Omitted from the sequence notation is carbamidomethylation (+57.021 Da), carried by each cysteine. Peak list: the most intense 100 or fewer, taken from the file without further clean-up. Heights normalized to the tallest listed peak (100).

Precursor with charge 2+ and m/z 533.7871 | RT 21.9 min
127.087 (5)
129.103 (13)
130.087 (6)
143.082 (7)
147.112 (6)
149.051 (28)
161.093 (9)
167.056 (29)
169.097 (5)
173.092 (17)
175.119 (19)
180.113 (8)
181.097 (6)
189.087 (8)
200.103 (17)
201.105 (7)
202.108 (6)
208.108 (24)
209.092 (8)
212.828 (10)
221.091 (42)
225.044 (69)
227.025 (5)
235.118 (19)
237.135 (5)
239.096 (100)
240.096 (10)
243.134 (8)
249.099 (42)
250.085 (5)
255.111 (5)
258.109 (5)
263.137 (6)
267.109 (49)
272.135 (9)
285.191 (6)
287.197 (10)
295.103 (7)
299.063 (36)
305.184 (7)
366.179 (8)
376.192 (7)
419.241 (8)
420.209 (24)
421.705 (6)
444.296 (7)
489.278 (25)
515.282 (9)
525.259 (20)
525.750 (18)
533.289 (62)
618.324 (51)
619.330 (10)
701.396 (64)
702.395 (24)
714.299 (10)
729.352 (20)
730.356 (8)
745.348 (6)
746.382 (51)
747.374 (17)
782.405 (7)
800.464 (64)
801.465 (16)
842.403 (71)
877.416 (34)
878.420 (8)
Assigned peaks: y1 +R = 175.119 | y4 +GIV = 444.296 | y7 +GAE = 701.396 | y8 +V = 800.464 | b2 +EH = 267.109 | b3 +V = 366.179 | b2-18 = 249.099 | int. GAE-18 = 240.096 | int. GAE = 258.109 | y7 13C = 702.395 | y8 13C = 801.465
Proposed sequence: EHVGAEGIVR (confidence 0.90)
Elemental formula: C45H75N15O15; Theoretical neutral mass: 1065.5567 Da; Precursor mass error: +2.8 ppm; From protein: Uncharacterized protein (BruAb1_1810, Q57B59); Position in protein: 33-42; Species: Brucella abortus; Observed mass: 1065.560 Da; Residues the ladder does not order: E1-H2, G4-E6, G7-V9
Likely also present: STMQELNSR, 2+, precursor 533.25. Ions: b2 = 189.087 | y3 = 376.192 | y4 = 489.278 | y5 = 618.324 | y6 = 746.382 | y7 = 877.416

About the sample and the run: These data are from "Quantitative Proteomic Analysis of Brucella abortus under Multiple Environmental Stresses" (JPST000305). Organism(s): Brucella abortus. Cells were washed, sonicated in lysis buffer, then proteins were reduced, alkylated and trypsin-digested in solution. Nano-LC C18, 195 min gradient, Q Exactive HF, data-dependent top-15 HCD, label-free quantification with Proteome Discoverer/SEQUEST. Sample conditions: strain: 104-M; material: cells. Cleaved with trypsin.